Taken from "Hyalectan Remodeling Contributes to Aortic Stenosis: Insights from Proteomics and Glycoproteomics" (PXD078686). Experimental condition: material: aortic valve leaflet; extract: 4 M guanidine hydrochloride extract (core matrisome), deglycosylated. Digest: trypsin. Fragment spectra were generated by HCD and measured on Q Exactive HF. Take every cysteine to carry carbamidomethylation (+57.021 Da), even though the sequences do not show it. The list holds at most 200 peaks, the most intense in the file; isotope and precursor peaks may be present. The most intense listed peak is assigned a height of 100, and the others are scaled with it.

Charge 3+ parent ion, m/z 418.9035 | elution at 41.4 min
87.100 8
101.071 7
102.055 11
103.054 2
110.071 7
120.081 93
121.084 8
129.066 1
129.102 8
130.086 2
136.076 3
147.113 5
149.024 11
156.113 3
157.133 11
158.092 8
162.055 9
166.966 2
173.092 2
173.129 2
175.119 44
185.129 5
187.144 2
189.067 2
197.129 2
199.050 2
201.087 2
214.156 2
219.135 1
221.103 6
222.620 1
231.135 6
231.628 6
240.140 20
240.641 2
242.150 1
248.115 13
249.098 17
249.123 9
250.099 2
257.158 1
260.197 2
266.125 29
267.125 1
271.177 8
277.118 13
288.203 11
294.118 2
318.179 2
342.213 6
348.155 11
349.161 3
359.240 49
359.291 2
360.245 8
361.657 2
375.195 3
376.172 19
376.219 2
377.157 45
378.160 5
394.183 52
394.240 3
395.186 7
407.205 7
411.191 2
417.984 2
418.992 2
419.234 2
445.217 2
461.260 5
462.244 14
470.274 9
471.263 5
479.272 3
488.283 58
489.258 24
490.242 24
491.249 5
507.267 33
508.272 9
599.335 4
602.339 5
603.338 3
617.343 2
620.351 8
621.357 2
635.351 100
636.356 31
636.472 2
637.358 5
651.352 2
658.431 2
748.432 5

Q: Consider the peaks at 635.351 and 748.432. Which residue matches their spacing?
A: The peaks are 113.081 apart, matching leucine or isoleucine (L/I) with residue mass 113.084.

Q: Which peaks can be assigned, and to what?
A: 101.07: a(1); 102.06: imm(E); 110.07: imm(H); 120.08: imm(F); 121.08: imm(F) iso1; 157.13: int AI-CO; 158.09: y(1)-NH3; 173.09: int EA-CO; 175.12: y(1); 185.13: int AI; 201.09: int EA; 214.16: int QI-CO; 242.15: int QI; 248.12: b(2)-H2O; 249.10: b(2)-NH3; 249.12: int FE-CO; 250.10: b(2)-NH3 iso1; 266.13: b(2); 267.13: b(2) iso1; 271.18: y(2)-NH3; 277.12: int FE; 288.20: y(2); 318.18: y(5)^2+; 342.21: y(3)-NH3; 348.16: int FEA; 349.16: int FEA iso1; 359.24: y(3); 360.25: y(3) iso1; 376.17: b(3)-H2O; 376.22: y(9)^3+; 377.16: b(3)-NH3; 378.16: b(3)-NH3 iso1; 394.18: b(3); 395.19: b(3) iso1; 470.27: y(4)-H2O; 479.27: a(4); 488.28: y(4); 489.26: b(4)-H2O; 490.24: b(4)-NH3; 491.25: b(4)-NH3 iso1; 507.27: b(4); 508.27: b(4) iso1; 602.34: b(5)-H2O; 603.34: b(5)-H2O iso1; 617.34: y(5)-H2O; 620.35: b(5); 621.36: b(5) iso1; 635.35: y(5); 636.36: y(5) iso1; 637.36: y(5) iso2; 748.43: y(6)

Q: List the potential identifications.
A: {"QHQIIFEAIR": 0.99}